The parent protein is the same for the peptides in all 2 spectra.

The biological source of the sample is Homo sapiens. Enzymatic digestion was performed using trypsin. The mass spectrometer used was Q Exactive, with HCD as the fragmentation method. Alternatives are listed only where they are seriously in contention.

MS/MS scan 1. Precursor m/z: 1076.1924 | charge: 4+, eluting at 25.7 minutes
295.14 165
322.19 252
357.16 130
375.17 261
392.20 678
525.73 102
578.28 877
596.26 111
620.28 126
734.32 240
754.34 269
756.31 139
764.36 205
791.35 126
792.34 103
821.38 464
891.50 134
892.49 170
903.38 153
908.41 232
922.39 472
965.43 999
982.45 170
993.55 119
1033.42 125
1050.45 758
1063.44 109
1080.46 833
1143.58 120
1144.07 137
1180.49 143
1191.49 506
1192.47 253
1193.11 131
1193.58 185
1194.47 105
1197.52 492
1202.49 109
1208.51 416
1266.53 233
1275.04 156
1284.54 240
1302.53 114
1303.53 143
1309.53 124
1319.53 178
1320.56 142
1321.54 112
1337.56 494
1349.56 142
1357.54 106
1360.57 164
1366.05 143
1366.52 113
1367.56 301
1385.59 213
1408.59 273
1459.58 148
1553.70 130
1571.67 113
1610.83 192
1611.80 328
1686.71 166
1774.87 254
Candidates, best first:
1) FFTSHNGMQFSTWDNDNDKFEGNC[+71.0371]AEQDGSGWWMNK (99%)
Peak identities:
ion	m/z
b2+	295.14
y3-NH3+	375.17
y3+	392.20
b9++	525.73
y4+	578.28
b5+	620.28
b6+	734.32
y5+	764.36
b7+	791.35
y6+	821.38
y7+	908.41
b8+	922.39
y8+	965.43
b9-NH3+	1033.42
b9+	1050.45
y9-NH3+	1063.44
y9+	1080.46
b10-NH3+	1180.49
y10-NH3+	1191.49
b10+	1197.52
y10+	1208.51
b11-H2O+	1266.53
b21++	1275.04
b11+	1284.54
b22++	1303.53
y11-H2O+	1319.53
y11+	1337.56
y23-NH3++	1357.54
b23++	1360.57
y23++	1366.05
b12+	1385.59
y12+	1408.59
b13+	1571.67
b14+	1686.71

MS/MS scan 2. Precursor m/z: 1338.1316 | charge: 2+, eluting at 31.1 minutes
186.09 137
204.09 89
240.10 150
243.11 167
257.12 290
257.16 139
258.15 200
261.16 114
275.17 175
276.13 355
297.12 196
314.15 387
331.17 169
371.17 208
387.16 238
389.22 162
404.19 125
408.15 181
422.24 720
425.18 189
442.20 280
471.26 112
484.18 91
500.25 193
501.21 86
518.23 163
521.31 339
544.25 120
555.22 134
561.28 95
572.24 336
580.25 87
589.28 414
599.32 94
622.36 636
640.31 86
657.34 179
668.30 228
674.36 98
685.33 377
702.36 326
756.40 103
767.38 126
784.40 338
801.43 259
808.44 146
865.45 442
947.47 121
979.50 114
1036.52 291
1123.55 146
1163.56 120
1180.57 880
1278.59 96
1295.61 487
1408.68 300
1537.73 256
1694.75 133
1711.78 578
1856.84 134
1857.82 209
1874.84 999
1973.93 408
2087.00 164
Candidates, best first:
1) ANQQFLVYC[+71.0371]EIDGSGNGWTVFQK (99%)
Peak identities:
ion	m/z
b2+	186.09
internal NQ	243.11
internal QQ	257.12
y2-H2O+	257.16
y2-NH3+	258.15
internal FL	261.16
y2+	275.17
internal QF	276.13
b3-NH3+	297.12
b3+	314.15
internal NQQ	371.17
internal QFL	389.22
internal QQF	404.19
y3+	422.24
b4-NH3+	425.18
b4+	442.20
internal NQQF	518.23
y4+	521.31
a5+	561.28
b5-NH3+	572.24
internal YC[+71.0371]EI	580.25
b5+	589.28
y5+	622.36
a6+	674.36
b6-NH3+	685.33
b6+	702.36
b7-NH3+	784.40
b7+	801.43
y6+	808.44
y7+	865.45
b8-NH3+	947.47
y8+	979.50
y9+	1036.52
y10+	1123.55
y11-NH3+	1163.56
y11+	1180.57
y12-NH3+	1278.59
y12+	1295.61
y13+	1408.68
y14+	1537.73
y15-NH3+	1694.75
y15+	1711.78
y16-H2O+	1856.84
y16-NH3+	1857.82
y16+	1874.84
y17+	1973.93
y18+	2087.00

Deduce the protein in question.
Fibrinogen gamma chain (FGG, P02679).

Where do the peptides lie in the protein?
ANQQFLVYCEIDGSGNGWTVFQK (200-222), FFTSHNGMQFSTWDNDNDKFEGNCAEQDGSGWWMNK (329-364).

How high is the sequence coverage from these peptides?
That is 59 of 453 residues, so 13%.